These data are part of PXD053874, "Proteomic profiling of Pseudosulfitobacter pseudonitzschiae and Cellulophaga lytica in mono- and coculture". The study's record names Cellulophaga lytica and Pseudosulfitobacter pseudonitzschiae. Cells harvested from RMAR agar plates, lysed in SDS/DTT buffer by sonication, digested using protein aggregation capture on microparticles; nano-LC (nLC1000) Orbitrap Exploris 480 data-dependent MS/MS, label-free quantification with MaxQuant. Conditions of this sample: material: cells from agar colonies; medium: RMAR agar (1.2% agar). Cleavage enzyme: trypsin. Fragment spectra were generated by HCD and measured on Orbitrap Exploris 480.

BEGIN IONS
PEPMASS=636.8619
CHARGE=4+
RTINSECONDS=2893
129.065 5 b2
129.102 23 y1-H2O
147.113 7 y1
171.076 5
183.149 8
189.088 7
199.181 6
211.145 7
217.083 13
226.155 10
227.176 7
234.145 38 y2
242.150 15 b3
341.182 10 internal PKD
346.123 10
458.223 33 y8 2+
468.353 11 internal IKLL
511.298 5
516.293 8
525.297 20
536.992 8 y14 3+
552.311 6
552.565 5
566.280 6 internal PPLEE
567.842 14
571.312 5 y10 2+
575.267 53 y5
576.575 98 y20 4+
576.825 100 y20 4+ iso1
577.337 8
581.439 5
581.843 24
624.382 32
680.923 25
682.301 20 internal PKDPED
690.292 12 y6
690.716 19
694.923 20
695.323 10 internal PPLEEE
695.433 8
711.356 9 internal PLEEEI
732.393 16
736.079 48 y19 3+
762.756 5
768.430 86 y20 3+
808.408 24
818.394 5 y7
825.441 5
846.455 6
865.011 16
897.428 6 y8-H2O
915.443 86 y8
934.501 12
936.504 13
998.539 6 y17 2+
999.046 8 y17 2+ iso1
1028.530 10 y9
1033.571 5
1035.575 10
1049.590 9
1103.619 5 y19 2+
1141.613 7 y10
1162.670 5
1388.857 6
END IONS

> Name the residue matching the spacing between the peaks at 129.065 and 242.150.
Gap of 113.085 observed, consistent with residue mass 113.084 for leucine or isoleucine (L/I).

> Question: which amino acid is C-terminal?
K (lysine).

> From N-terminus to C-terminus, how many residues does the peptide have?
The peptide is 23 residues long.

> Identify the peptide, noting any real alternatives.
AGLPPLEEEIKLLLIPKDPEDSK (prob. 99%)